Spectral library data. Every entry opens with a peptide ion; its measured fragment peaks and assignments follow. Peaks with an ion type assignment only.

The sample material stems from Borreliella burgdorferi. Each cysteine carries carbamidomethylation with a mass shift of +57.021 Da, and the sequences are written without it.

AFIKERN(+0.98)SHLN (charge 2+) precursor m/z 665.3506
110.07	32	imm H
120.08	46	imm F
133.06	23	y1
191.12	97	a2
219.11	86	b2
225.10	42	int. SH
246.15	26	y2
338.18	21	int. SHL
383.20	18	y3
470.24	39	y4
533.78	26	b9-H2O++
542.78	100	b9++
556.30	23	y9++
599.32	65	b10++
656.84	54	precursor-NH3++
741.37	19	y6
745.44	20	b6
853.38	18	y7-NH3
860.46	99	b7
870.41	40	y7
947.50	35	b8
981.48	41	y8-NH3
998.50	77	y8
1056.56	28	a9
1084.55	65	b9
1094.56	26	y9-NH3
1111.58	39	y9
How sure: 99%

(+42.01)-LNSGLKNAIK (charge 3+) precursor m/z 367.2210
84.08	39	imm K-NH3
86.10	100	imm L/I
87.06	7	imm N
129.10	64	y1-H2O
130.09	37	y1-NH3
147.11	54	y1
242.19	7	y2-H2O
260.20	29	y2
331.23	11	y3
343.73	12	y6++
427.27	10	y4-H2O
445.28	25	y4
573.37	28	y5
686.46	14	y6
How sure: 99%

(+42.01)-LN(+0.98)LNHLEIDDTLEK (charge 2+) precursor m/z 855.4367
110.07	34	imm H
129.10	100	y1-H2O
130.09	41	y1-NH3
147.11	50	y1
215.14	15	int. TL
228.13	43	int. LN
258.15	65	y2-H2O
276.16	44	y2
389.24	18	y3
490.29	27	y4
605.32	24	y5
606.81	16	y10++
607.32	24	y10++ 13C
720.34	22	y6
833.43	23	y7
846.93	18	precursor-NH3++
877.45	36	b7
962.47	43	y8
1075.55	54	y9
1212.61	33	y10
1220.59	26	b10
1303.63	25	b11-H2O
1326.65	26	y11
How sure: 99%